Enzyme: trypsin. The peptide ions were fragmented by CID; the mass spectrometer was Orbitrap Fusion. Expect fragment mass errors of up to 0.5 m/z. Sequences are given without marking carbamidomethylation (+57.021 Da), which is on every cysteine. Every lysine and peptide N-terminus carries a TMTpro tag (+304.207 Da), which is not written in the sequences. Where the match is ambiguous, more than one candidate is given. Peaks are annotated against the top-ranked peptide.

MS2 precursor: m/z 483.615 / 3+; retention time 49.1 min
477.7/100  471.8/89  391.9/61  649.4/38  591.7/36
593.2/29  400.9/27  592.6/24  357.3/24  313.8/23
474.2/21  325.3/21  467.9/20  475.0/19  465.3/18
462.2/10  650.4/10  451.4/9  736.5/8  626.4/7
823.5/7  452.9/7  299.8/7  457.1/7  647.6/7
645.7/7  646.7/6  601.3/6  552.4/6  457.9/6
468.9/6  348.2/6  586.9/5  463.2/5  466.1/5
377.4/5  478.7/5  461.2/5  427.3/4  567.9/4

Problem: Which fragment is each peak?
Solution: 451.4 -> y1 | 552.4 -> y2 | 649.4 -> y3 | 325.3 -> y3²⁺ | 736.5 -> y4 | 823.5 -> y5 | 626.4 -> b3 | 313.8 -> b3²⁺ | 357.3 -> b4²⁺ | 400.9 -> b5²⁺ | 471.8 -> y6-H2O²⁺ | 391.9 -> b5-H2O²⁺ | 477.7 -> precursor-H2O³⁺ | 650.4 -> y3 iso1

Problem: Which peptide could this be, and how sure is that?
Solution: SPHSSPTK (confident)